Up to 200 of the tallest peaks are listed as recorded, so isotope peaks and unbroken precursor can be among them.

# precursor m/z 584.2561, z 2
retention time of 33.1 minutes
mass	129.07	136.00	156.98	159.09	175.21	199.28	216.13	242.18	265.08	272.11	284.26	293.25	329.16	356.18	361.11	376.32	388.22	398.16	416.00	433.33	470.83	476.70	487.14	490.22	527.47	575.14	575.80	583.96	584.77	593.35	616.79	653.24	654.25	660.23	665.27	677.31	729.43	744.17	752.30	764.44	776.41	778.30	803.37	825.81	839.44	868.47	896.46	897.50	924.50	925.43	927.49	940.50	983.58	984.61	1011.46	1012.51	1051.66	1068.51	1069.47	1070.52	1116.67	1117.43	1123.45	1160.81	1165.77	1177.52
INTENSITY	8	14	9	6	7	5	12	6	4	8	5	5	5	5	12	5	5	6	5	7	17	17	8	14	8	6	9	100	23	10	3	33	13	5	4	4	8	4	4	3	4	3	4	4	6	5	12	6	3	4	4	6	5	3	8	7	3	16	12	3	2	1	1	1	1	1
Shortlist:
* VGDGWYEGER - 0.99
Modified residues: none
Molecular formula: C51H70N14O18
Theoretical neutral mass: 1166.4993 Da
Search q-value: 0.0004
Protein's organism: Mus musculus
Observed mass: 1166.498 Da
Matched peaks:
653.24 y5
1068.51 y9
136.00 imm(Y)
490.22 y4
654.25 y5 13C
361.11 y3
896.46 y7
1069.47 y9 13C
156.98 b2
1011.46 y8
129.07 a2
272.11 b3
175.21 y1
159.09 imm(W)
897.50 y7 13C
575.14 parent-H2O²⁺
839.44 y6
329.16 b4
660.23 b6-H2O

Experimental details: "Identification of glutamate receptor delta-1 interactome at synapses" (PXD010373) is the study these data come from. Sampled organism(s): Mus musculus. Sample conditions: strain: Swiss; material: brain synaptic membrane fraction; time: postnatal day 15; extract: immunoprecipitation, on-bead tryptic digest. The peptides come from proteins digested with trypsin. The spectra come from Orbitrap Fusion Lumos, and fragmentation was by HCD. Fragment masses are of low resolution, good to about 0.5 m/z.